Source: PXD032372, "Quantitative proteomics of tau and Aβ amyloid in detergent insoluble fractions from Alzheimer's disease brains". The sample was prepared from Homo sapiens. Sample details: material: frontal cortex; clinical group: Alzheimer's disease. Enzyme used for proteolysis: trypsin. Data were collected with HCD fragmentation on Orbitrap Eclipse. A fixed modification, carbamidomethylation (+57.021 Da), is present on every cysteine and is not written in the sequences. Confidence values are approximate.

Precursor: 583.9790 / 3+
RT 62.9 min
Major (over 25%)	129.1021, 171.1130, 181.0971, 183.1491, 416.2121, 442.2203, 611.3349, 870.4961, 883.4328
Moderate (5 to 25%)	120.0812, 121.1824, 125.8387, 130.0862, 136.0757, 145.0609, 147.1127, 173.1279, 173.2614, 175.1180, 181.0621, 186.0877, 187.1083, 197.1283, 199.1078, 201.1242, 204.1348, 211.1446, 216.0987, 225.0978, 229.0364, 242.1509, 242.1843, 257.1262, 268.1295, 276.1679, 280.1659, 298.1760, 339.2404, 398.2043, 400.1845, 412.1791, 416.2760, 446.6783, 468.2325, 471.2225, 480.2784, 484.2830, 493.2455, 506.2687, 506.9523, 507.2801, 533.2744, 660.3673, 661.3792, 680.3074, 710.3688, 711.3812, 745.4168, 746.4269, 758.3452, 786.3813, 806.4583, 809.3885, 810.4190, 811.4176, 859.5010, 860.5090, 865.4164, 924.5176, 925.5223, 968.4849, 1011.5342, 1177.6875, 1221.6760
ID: SGSPTVPIKPPCIPN(deam)GK 98%
Mods: deamidation on N15
Chemical formula: C77H128N20O24S
Calculated mass: 1748.9131 Da
Share of listed intensity explained: 43%
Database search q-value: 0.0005
Taxon: Homo sapiens
Measured neutral mass: 1748.915 Da
Order taken from the database: S1-G2, P4-V6, P7-I8, P11-I13, P14-N15
Ions assigned: 883.43 is y8, 611.33 is y11^2, 129.10 is y1-H2O, 442.22 is y8^2, 416.21 is y4, 1011.53 is y9, 339.24 is internal-PIK, 204.13 is y2, 680.31 is internal-PPCIPN(deam), 506.27 is y9^2, 145.06 is b2, 147.11 is y1, 280.17 is internal-PTV-H2O, 786.38 is y7, 130.09 is y1-NH3, 1221.68 is y11, 298.18 is internal-PTV, 506.95 is y14^3, 398.20 is y4-H2O, 412.18 is b5-H2O, 187.11 is y2-NH3